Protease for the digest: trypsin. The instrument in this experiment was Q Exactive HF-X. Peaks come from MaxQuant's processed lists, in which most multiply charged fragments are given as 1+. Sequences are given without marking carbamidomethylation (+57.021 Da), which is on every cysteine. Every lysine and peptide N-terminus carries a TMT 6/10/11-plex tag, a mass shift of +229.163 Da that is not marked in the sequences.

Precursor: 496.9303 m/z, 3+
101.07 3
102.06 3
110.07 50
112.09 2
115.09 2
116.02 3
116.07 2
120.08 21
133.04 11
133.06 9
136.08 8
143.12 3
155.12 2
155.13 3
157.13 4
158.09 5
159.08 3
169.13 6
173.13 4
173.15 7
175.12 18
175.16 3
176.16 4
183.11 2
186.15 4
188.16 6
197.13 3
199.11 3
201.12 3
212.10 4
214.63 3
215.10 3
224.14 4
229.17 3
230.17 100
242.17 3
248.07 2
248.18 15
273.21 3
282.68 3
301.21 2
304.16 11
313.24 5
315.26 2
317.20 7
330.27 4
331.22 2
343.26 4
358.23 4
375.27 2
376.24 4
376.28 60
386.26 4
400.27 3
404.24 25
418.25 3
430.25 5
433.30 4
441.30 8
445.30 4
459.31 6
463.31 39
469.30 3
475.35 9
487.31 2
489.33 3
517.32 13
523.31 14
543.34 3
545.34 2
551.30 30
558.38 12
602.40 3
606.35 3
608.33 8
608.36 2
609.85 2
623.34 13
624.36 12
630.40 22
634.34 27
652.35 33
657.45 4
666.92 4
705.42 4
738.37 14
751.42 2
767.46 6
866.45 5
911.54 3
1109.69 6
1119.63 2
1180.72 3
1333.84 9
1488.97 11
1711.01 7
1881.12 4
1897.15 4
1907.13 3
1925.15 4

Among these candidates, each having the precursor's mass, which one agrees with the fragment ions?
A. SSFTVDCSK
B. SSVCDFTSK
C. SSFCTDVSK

Answer: A
b and y ions matched: 10 for A, 5 for B and 5 for C.

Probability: 0.99
Ions assigned: 120.08 is F immonium | 133.04 is C(cam) immonium | 230.17 is intact tag | 317.20 is b1 | 376.24 is a2 | 376.28 is y1 | 404.24 is b2 | 445.30 is y2-H2O | 463.31 is y2 | 523.31 is a3 | 551.30 is b3 | 623.34 is y3 | 624.36 is a4 | 634.34 is b4-H2O | 652.35 is b4 | 738.37 is y4 | 751.42 is b5 | 866.45 is b6